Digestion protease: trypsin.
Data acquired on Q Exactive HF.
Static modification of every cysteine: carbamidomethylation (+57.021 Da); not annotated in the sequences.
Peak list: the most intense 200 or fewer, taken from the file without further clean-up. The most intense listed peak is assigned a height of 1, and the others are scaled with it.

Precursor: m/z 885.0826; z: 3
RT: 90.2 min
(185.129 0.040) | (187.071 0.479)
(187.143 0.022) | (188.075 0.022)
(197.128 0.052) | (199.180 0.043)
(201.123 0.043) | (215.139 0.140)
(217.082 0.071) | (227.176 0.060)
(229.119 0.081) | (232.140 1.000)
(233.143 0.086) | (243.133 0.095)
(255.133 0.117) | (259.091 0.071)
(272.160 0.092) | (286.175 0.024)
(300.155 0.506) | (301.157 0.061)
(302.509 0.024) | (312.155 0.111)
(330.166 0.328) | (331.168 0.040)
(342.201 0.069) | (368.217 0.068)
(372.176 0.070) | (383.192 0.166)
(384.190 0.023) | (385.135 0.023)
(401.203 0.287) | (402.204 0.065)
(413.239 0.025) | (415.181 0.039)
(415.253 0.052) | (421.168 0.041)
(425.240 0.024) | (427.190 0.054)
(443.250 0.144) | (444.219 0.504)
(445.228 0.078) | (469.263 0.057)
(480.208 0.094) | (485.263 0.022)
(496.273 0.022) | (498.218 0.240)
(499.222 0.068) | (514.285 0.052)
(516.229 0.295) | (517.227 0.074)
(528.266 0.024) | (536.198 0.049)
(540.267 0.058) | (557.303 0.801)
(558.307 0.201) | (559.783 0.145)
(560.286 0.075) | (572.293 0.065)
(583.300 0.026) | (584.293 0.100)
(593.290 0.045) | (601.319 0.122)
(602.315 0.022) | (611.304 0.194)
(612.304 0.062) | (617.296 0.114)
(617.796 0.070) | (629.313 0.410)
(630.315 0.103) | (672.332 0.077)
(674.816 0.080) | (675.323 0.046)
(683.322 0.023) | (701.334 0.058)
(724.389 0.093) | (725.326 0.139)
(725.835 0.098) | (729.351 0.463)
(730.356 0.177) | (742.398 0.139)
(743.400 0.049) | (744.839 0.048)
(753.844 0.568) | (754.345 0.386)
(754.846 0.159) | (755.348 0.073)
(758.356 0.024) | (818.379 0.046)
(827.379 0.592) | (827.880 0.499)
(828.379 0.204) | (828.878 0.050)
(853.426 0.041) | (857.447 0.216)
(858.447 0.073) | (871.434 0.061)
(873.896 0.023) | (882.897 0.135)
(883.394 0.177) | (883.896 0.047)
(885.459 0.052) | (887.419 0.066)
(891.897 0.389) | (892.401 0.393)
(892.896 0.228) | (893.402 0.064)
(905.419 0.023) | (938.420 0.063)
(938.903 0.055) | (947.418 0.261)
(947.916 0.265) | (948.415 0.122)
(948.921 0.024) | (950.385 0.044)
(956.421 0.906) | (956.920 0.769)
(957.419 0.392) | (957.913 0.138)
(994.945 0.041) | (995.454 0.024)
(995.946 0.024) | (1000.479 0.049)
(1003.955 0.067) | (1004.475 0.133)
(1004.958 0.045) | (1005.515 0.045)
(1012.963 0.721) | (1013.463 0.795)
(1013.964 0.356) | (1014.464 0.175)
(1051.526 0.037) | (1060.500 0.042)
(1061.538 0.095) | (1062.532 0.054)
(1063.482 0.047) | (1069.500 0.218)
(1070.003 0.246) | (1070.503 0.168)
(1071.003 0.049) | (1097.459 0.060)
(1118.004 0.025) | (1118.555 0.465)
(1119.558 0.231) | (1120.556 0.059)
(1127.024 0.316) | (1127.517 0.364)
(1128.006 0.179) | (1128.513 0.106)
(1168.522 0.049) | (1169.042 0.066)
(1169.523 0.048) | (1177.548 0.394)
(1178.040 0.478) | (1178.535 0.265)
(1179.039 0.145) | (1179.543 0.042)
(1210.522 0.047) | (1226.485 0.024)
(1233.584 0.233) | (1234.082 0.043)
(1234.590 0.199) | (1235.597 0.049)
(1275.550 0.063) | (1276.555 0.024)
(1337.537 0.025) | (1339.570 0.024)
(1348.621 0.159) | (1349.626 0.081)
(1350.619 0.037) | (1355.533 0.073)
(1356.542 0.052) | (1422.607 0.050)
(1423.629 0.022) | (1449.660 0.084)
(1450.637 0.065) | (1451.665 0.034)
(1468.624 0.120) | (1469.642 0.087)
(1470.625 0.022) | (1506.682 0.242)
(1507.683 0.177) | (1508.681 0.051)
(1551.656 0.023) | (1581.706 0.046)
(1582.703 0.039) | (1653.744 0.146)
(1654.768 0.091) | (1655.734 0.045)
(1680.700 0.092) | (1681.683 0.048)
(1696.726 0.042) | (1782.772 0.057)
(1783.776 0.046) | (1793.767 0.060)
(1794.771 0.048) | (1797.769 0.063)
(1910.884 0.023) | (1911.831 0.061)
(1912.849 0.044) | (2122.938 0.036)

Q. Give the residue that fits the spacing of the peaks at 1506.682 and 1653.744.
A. The match is phenylalanine (F): gap 147.062, residue mass 147.068.

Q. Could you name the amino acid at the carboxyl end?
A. Arginine, R.

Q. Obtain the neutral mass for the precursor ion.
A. 2652.226 Da, which is the difference m/z − 1.00728 multiplied by 3.

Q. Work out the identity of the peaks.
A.
ion	m/z
internal AL	185.129
b2	187.071
internal LT-CO	187.143
b2+i	188.075
internal LT-H2O	197.128
internal LL-CO	199.180
internal DL-CO	201.123
internal LT	215.139
internal TD	217.082
internal LL	227.176
internal DL	229.119
y2	232.140
y2+i	233.143
internal LE	243.133
internal EE	259.091
a3	272.160
internal ALT	286.175
b3	300.155
b3+i	301.157
internal LTD-H2O	312.155
internal LTD	330.166
internal LTD+i	331.168
internal DLL	342.201
internal LEE	372.176
b4-H2O	383.192
b4	401.203
b4+i	402.204
internal FGTD	421.168
y4-NH3	427.190
internal LTDL	443.250
y4	444.219
internal LLEE	485.263
b5-H2O	498.218
b5-H2O+i	499.222
b5	516.229
b5+i	517.227
y5	557.303
y5+i	558.307
y11(2+)	559.783
y11(2+)+i	560.286
a6	601.319
b6-H2O	611.304
b6-H2O+i	612.304
y12(2+)	617.296
y12(2+)+i	617.796
b6	629.313
b6+i	630.315
y6	672.332
y13(2+)	674.816
y13(2+)+i	675.323
b7-H2O	724.389
y14(2+)	725.326
y7	729.351
y7+i	730.356
b7	742.398
b7+i	743.400
y15-H2O(2+)	744.839
y15(2+)	753.844
y15(2+)+i	754.345
y15(2+)+2i	754.846
y15(2+)+3i	755.348
y16-H2O(2+)	818.379
y16(2+)	827.379
y16(2+)+i	827.880
y16(2+)+2i	828.379
y16(2+)+3i	828.878
b8-H2O	853.426
y8	857.447
y8+i	858.447
b8	871.434
y17-H2O(2+)	882.897
y17-NH3(2+)	883.394
y17-NH3(2+)+i	883.896
y17(2+)	891.897
y17(2+)+i	892.401
y17(2+)+2i	892.896
y17(2+)+3i	893.402
y18-H2O(2+)	947.418
y18-H2O(2+)+i	947.916
y18-H2O(2+)+2i	948.415
y18-H2O(2+)+3i	948.921
y18(2+)	956.421
y18(2+)+i	956.920
y18(2+)+2i	957.419
y18(2+)+3i	957.913
b9	1000.479
y19-H2O(2+)	1003.955
y19(2+)	1012.963
y19(2+)+i	1013.463
y19(2+)+2i	1013.964
y19(2+)+3i	1014.464
y20-H2O(2+)	1060.500
y10	1061.538
y10+i	1062.532
y20(2+)	1069.500
y20(2+)+i	1070.003
y20(2+)+2i	1070.503
y20(2+)+3i	1071.003
y21-H2O(2+)	1118.004
y11	1118.555
y11+i	1119.558
y11+2i	1120.556
y21(2+)	1127.024
y21(2+)+i	1127.517
y22(2+)	1177.548
y22(2+)+i	1178.040
y22(2+)+2i	1178.535
y22(2+)+3i	1179.039
y12	1233.584
y12+i	1234.590
y12+2i	1235.597
y13	1348.621
y13+i	1349.626
y13+2i	1350.619
y14	1449.660
y15	1506.682
y15+i	1507.683
y15+2i	1508.681
y16	1653.744
y18	1911.831
y18+i	1912.849

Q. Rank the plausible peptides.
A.
  DALTDLLEEFGTDDGGFKGDLPDGR - near certain, 99%

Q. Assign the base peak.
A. m/z 232.140: y2, the last 2 residues (GR), charge 1+.